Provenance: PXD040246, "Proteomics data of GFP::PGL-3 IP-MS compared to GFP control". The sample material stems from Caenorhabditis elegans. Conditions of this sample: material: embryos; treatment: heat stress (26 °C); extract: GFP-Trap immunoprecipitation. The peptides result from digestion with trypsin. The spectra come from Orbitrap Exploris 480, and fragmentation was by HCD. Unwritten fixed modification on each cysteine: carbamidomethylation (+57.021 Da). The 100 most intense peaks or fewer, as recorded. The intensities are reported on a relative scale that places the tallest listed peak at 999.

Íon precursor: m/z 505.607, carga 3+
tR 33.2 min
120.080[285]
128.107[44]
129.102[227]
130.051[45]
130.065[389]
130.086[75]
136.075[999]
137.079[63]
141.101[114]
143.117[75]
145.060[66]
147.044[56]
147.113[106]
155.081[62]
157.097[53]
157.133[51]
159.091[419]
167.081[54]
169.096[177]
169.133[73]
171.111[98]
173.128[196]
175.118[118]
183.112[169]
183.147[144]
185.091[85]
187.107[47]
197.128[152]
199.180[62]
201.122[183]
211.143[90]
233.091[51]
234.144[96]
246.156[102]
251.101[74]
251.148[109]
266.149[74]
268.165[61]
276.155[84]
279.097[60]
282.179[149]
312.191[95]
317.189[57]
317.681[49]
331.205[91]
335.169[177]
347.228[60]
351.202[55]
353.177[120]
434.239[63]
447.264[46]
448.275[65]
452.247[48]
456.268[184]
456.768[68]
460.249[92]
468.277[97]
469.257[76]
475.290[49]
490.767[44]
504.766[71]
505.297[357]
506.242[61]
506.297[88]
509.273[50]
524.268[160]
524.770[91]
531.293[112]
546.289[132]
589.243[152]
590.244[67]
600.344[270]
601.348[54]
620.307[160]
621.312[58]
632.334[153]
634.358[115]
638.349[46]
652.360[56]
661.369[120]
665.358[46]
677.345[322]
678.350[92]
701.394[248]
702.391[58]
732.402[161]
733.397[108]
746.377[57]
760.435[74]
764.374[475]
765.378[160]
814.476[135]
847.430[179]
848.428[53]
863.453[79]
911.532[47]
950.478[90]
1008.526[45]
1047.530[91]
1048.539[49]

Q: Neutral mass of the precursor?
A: Neutral mass: 1513.799 Da; formula: (m/z − 1.00728) × 3.

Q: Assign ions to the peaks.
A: 147.11 y1 +K | 234.14 y2 +S | 347.23 y3 +L | 448.28 y4 +T | 677.35 y7 +GGD | 764.37 y8 +S | 863.45 y9 +V | 950.48 y10 +S | 1047.53 y11 +P | 524.27 y11^2+ | 201.12 b2 +VT | 468.28 b5 +VPA | 652.36 b7 +PS | 129.10 y1-18 | 130.09 y1-17 | 183.11 b2-18 | 282.18 b3-18 | 634.36 b7-18 | 173.13 a2 | 266.15 internal-PAP | 268.17 internal-VPA | 452.25 internal-PAPSV | 524.77 y11^2+ M+1 | 678.35 y7 M+1 | 765.38 y8 M+1 | 1048.54 y11 M+1

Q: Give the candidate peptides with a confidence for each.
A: VTVPAPSVSGGDTLSK (0.99)